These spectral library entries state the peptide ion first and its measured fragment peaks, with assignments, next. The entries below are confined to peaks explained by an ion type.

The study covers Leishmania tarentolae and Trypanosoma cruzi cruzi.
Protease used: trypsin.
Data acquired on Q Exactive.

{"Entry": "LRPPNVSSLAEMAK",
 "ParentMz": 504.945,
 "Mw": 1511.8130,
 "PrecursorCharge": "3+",
 "mzs": [129.103, 130.086, 147.113, 201.087, 201.123, 218.149, 253.166, 270.192, 289.673, 309.155, 331.687, 332.128, 339.209, 349.188, 367.246, 373.720, 374.211, 382.726, 460.224, 478.230, 549.269, 550.349, 578.341, 622.324, 649.414, 662.353, 677.413, 746.432, 749.385, 764.448, 833.458, 836.417, 851.462],
 "intensities": [7, 6, 12, 8, 4, 19, 35, 25, 21, 9, 5, 10, 20, 24, 13, 7, 9, 8, 6, 9, 48, 12, 100, 6, 22, 17, 27, 6, 48, 5, 12, 33, 9],
 "ann": ["y1-H2O", "y1-NH3", "y1", "internal-AE", "y2-NH3", "y2", "b2-NH3", "b2", "b5 2+", "internal-PPN", "y6 2+", "internal-AEM", "b6 2+", "y3", "b3", "b7-H2O 2+", "b7-NH3 2+", "b7 2+", "y4-H2O", "y4", "y5", "a5", "b5", "y12 2+", "a6", "y6", "b6", "b7-H2O", "y7", "b7", "b8-H2O", "y8", "b8"]}
Estimated probability: 0.99

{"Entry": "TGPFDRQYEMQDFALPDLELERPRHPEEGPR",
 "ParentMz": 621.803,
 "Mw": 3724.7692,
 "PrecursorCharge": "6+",
 "mzs": [329.193, 342.669, 375.133, 458.237, 547.751, 572.300, 610.646, 610.981, 613.267, 615.830, 642.997, 680.695, 684.323, 704.369, 704.706, 734.812, 753.394, 791.733, 792.394, 802.389, 821.387, 955.483, 963.993, 965.457, 1094.492, 1225.534],
 "intensities": [11, 6, 6, 5, 7, 20, 7, 11, 5, 4, 100, 5, 4, 9, 14, 28, 5, 7, 7, 7, 4, 5, 8, 6, 12, 7],
 "ann": ["y3", "y6 2+", "internal-MQD", "y4", "b9 2+", "y14 3+", "y15 3+", "y15 3+ 13C", "b10 2+", "y10 2+", "y16 3+", "y17 3+", "y6", "y18 3+", "y18 3+ 13C", "b12 2+", "y19 3+", "y20 3+", "y13-H2O 2+", "b7", "y7", "y16-NH3 2+", "y16 2+", "b8", "b9", "b10"]}
Estimated probability: 0.99